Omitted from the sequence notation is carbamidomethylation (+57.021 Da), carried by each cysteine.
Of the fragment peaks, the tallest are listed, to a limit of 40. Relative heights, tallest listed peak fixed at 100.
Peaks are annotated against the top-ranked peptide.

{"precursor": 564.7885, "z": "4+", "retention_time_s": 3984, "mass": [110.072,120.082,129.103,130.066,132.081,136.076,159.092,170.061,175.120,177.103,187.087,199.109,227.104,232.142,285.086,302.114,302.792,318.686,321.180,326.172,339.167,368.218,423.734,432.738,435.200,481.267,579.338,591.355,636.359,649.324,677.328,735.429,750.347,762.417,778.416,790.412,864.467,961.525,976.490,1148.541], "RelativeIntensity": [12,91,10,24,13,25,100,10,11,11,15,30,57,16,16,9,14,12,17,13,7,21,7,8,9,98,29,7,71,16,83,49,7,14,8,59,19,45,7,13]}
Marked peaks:
* 110.072 = immonium H
* 120.082 = immonium F
* 136.076 = immonium Y
* 159.092 = immonium W
* 175.120 = y1+
* 199.109 = int. PE-CO
* 227.104 = int. PE
* 232.142 = y2+
* 302.114 = int. WD
* 318.686 = y6++
* 321.180 = y9+++
* 326.172 = int. PEV
* 339.167 = b5++
* 368.218 = y7++
* 423.734 = y8-H2O++
* 432.738 = y8++
* 435.200 = b3+
* 481.267 = y9++
* 579.338 = y5+
* 636.359 = y6+
* 677.328 = b5+
* 735.429 = y7+
* 762.417 = a6+
* 790.412 = b6+
* 864.467 = y8+
* 961.525 = y9+
* 976.490 = b7+
* 1148.541 = b9+
Candidates:
1) YDRLEIWDGFPEVGPHIGR (secure)
Measured neutral mass: 2255.125 Da

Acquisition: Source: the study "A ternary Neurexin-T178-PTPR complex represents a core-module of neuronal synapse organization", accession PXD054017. Species in the dataset: Mus musculus and Rattus norvegicus. Digestion protease: trypsin. Fragmented using HCD.